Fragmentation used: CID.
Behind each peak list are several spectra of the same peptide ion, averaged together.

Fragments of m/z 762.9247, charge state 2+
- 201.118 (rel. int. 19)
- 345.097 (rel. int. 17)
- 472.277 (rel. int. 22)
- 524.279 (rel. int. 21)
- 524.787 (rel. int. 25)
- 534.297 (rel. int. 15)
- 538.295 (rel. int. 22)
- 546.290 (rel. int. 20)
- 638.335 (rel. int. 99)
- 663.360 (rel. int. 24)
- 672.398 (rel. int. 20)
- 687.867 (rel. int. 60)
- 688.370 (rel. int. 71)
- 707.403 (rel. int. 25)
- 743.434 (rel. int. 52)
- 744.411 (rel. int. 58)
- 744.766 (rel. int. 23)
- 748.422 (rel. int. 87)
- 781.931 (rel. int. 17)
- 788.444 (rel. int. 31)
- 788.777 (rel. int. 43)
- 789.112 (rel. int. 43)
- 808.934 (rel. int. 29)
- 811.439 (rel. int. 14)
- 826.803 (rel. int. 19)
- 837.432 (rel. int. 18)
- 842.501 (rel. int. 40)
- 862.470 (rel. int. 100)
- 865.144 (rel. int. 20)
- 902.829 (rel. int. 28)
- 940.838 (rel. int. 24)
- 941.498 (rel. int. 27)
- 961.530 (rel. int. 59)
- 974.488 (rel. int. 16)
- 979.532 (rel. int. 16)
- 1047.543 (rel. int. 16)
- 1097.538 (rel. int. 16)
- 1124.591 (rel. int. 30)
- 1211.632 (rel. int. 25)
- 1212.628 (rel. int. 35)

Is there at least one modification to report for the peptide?
No modifications to list.

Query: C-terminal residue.
R, that is, arginine.

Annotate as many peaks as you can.
- y7+, 862.470
- y6+, 748.422
- y8+, 961.530
- y10+ isotope, 1212.628
- y9+, 1124.591
- y10+, 1211.632
- b6+, 663.360
- y4+, 538.295
- b5-H2O+, 546.290
- b2+, 201.118

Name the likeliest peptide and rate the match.
TVLSYVNPLSYLR
Posterior probability: 0.99

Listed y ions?
y4, y6, y7, y8, y9 and y10.

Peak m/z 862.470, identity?
It is y7+ at m/z 862.470: the last 7 residues (NPLSYLR), charge 1+.

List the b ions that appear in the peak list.
b2 and b6.